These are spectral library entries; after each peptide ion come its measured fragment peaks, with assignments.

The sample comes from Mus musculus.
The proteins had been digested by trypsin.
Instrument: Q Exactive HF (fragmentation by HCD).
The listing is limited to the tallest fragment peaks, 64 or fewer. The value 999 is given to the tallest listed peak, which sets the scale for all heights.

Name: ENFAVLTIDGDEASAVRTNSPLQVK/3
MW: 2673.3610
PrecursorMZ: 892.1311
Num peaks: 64
102.055 55 a1
110.072 67
120.081 305 F immonium
129.103 105 y1-H2O
130.087 53 y1-NH3
136.076 75
147.113 113 y1
171.113 52 int AV
187.144 50 int LT-CO
213.165 49
215.139 58 int LT
219.113 72 int FA
226.082 148 b2-H2O
244.093 375 b2
246.182 120 y2
262.120 69 int NF
305.150 48
318.181 57 int FAV
333.155 93 int NFA
345.156 114
373.151 370 b3-H2O
374.148 56
391.161 323 b3
417.178 72
432.227 54 int NFAV
444.189 360 b4-H2O
445.176 145 b4-NH3
462.199 272 b4
516.249 51
533.271 55 a5
543.258 126 b5-H2O
544.246 91 b5-NH3
561.267 167 b5
584.378 94 y5
597.290 48
685.893 49 y13^2
715.433 115
750.414 166 y14^2
757.386 56 b7-H2O
814.407 49
836.438 441 y16^2
883.433 55
885.434 80 y17-NH3^2
885.948 49
886.455 64 prec-NH3^3
893.951 675 y17^2
907.390 59
950.495 446 y18^2
992.511 100 y19-NH3^2
995.505 53
998.522 67
1001.018 855 y19^2
1021.515 57
1042.594 49 y9
1048.557 110 y20-H2O^2
1057.561 999 y20^2
1098.090 65 y21-H2O^2
1107.100 352 y21^2
1127.569 57
1142.625 171
1143.602 130
1216.143 56 y23^2
1290.623 83
1299.719 48
Chance of being right: 99%

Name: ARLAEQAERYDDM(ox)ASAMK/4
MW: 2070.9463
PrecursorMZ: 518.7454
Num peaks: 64
101.071 377 Q immonium
102.055 211 E immonium
104.053 150 M immonium
110.072 154
129.066 100
129.102 443 y1-H2O
130.087 304 y1-NH3
136.076 866 Y immonium
143.118 626
147.113 599 y1
167.055 105
171.113 261
173.129 427
183.113 92
199.181 459
201.123 999
207.113 465
227.175 155
229.118 105
235.108 270
244.165 177
260.197 340
278.153 130 y2
299.062 481
392.712 114
400.700 185
412.267 273 b4
415.039 175
436.222 189 y4
446.261 155
488.295 151
498.496 98
498.744 114
502.744 100 prec-CH4SO^4
502.995 143 prec-CH4SO^4 M+1
507.259 143 y5
541.310 275 b5
545.337 135
558.343 108
603.293 106
603.815 97
604.338 235
604.836 278
648.357 124
652.324 120 b11^2
662.357 123
670.292 147
670.805 102
674.371 316
680.325 110
691.368 207
691.868 596
701.324 130 b12-NH3^2
702.299 182 y12^2
709.838 438 b12^2
740.340 873
749.387 190
785.406 205
802.432 362
809.372 419
836.416 885
853.427 198
873.472 306
923.449 873
Chance of being right: 99%